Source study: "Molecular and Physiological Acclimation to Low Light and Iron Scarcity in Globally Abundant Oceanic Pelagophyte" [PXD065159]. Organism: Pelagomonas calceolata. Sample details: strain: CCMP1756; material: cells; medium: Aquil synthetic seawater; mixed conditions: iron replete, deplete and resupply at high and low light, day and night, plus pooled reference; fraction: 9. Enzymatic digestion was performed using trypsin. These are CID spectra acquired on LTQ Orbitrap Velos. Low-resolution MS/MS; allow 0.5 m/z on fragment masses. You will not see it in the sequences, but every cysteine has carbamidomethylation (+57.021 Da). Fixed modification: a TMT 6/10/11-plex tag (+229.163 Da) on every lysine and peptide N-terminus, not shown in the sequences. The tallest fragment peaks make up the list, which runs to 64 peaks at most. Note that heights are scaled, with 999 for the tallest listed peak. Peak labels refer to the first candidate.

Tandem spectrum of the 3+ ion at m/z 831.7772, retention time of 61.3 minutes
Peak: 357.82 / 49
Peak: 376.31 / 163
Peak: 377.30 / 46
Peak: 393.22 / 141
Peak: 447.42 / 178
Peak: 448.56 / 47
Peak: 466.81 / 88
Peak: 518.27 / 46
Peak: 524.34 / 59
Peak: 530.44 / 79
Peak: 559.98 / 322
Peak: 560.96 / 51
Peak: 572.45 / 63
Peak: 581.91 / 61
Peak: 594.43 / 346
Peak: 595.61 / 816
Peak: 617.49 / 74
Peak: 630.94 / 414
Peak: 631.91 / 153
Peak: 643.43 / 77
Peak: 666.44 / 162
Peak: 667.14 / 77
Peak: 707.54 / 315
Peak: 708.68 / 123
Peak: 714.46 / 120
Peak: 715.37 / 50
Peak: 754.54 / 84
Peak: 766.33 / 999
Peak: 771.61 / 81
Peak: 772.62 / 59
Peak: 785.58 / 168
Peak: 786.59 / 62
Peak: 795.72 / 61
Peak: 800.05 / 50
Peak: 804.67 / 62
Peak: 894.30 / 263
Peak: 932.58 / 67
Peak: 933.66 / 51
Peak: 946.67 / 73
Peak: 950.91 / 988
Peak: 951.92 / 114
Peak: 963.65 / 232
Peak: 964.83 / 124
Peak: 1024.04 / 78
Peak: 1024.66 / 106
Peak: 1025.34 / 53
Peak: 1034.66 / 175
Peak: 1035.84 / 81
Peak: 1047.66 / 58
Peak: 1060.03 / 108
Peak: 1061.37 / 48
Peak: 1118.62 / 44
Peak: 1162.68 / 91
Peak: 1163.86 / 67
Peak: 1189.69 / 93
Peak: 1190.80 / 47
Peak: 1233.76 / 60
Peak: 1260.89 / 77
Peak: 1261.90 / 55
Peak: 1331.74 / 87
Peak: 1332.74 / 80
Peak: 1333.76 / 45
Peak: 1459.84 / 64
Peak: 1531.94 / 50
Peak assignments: 376.31 [y1], 377.30 [y1 13C], 393.22 [b7^2], 447.42 [y2], 448.56 [y2 13C], 466.81 [b8^2], 559.98 [b10^2], 572.45 [b4], 581.91 [y8^2], 594.43 [y3], 595.61 [b11^2], 617.49 [y9^2], 630.94 [b12^2], 643.43 [b5], 666.44 [b13^2], 707.54 [y4], 708.68 [y4 13C], 714.46 [b6], 715.37 [b6 13C], 766.33 [b15^2], 785.58 [b7], 786.59 [b7 13C], 894.30 [b17^2], 932.58 [b8], 933.66 [b8 13C], 946.67 [y6-NH3], 950.91 [b18^2], 963.65 [y6], 964.83 [y6 13C], 1024.04 [b19^2], 1034.66 [y7], 1035.84 [y7 13C], 1047.66 [b9], 1118.62 [b10], 1162.68 [y8], 1163.86 [y8 13C], 1189.69 [b11], 1190.80 [b11 13C], 1233.76 [y9], 1331.74 [b13], 1332.74 [b13 13C], 1459.84 [b14]
Interpretation: AAAEAAAFDAAAAQAQQLM[Oxidation]AK
Est. probability: 0.99
Intensity explained: 83% | Bond coverage: 16 of 20 | Neutral mass: 2492.310 Da